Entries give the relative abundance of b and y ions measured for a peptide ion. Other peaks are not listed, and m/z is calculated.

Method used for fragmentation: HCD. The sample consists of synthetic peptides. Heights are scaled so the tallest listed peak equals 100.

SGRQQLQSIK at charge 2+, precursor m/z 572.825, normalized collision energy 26
147.113 : 64 (y1)
260.197 : 25 (y2)
301.162 : 8 (b3)
347.229 : 44 (y3)
399.714 : 11 (b7²⁺)
443.230 : 44 (b8²⁺)
475.287 : 17 (y4)
499.773 : 8 (b9²⁺)
557.279 : 14 (b5)
588.372 : 14 (y5)
670.363 : 25 (b6)
798.422 : 50 (b7)
844.489 : 8 (y7)
885.454 : 61 (b8)
998.538 : 100 (b9)

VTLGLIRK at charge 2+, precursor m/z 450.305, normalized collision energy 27
147.113 : 3 (y1)
201.123 : 42 (b2)
293.705 : 3 (y5²⁺)
303.214 : 3 (y2)
350.247 : 56 (y6²⁺)
371.229 : 3 (b4)
377.253 : 2 (b7²⁺)
400.771 : 53 (y7²⁺)
416.298 : 13 (y3)
484.313 : 1 (b5)
529.382 : 10 (y4)
586.404 : 83 (y5)
699.488 : 100 (y6)
753.498 : 3 (b7)
800.535 : 29 (y7)

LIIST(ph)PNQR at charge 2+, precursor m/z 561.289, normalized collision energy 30
175.119 : 7 (y1)
227.175 : 100 (b2)
303.178 : 3 (y2)
340.259 : 10 (b3)
391.663 : 3 (y6²⁺)
417.220 : 3 (y3)
427.292 : 2 (b4)
448.205 : 41 (y7²⁺)
504.747 : 4 (y8²⁺)
514.273 : 90 (y4)
695.287 : 8 (y5)
782.319 : 73 (y6)
895.403 : 100 (y7)
1008.487 : 5 (y8)

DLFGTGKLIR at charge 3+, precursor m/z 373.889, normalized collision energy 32
175.119 : 100 (y1)
229.118 : 16 (b2)
265.195 : 6 (y4²⁺)
288.203 : 44 (y2)
293.705 : 25 (y5²⁺)
344.229 : 31 (y6²⁺)
372.740 : 84 (y7²⁺)
401.287 : 84 (y3)
446.274 : 50 (y8²⁺)
529.382 : 31 (y4)
586.404 : 94 (y5)
687.451 : 38 (y6)
744.473 : 72 (y7)

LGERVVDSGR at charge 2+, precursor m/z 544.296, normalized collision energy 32
171.113 : 3 (b2)
175.119 : 16 (y1)
300.155 : 1 (b3)
319.172 : 100 (y3)
394.722 : 14 (y7²⁺)
434.199 : 5 (y4)
456.257 : 7 (b4)
459.244 : 1 (y8²⁺)
487.754 : 3 (y9²⁺)
533.268 : 9 (y5)
555.325 : 2 (b5)
632.336 : 11 (y6)
654.393 : 4 (b6)
769.420 : 80 (b7)
856.452 : 3 (b8)
913.474 : 8 (b9)

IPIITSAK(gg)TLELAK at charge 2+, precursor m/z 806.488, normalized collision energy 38
147.113 : 16 (y1)
211.144 : 100 (b2)
218.150 : 13 (y2)
324.228 : 40 (b3)
331.234 : 7 (y3)
437.312 : 7 (b4)
460.277 : 14 (y4)
494.295 : 4 (y8²⁺)
537.811 : 3 (y9²⁺)
573.361 : 10 (y5)
674.408 : 18 (y6)
916.546 : 7 (y7)
987.583 : 7 (y8)
1074.615 : 18 (y9)
1175.663 : 30 (y10)
1288.747 : 19 (y11)

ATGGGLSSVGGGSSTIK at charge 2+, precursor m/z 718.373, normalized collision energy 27
147.113 : 7 (y1)
173.092 : 8 (b2)
260.197 : 4 (y2)
287.135 : 4 (b4)
344.156 : 8 (b5)
361.245 : 3 (y3)
448.277 : 4 (y4)
457.241 : 17 (b6)
535.309 : 3 (y5)
544.273 : 7 (b7)
592.330 : 6 (y6)
603.820 : 1 (y14²⁺)
631.305 : 4 (b8)
632.331 : 13 (y15²⁺)
649.352 : 16 (y7)
682.854 : 8 (y16²⁺)
706.373 : 97 (y8)
730.373 : 5 (b9)
787.394 : 2 (b10)
805.441 : 32 (y9)
892.473 : 49 (y10)
979.505 : 100 (y11)
1092.589 : 12 (y12)
1149.611 : 11 (y13)
1206.632 : 5 (y14)
1263.654 : 14 (y15)

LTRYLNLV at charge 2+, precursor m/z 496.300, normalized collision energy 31
118.086 : 17 (y1)
215.139 : 3 (b2)
231.170 : 14 (y2)
324.197 : 2 (b5²⁺)
371.240 : 5 (b3)
381.219 : 13 (b6²⁺)
437.761 : 6 (b7²⁺)
534.303 : 5 (b4)
647.388 : 15 (b5)
761.430 : 100 (b6)
777.462 : 4 (y6)
874.515 : 31 (b7)
878.509 : 6 (y7)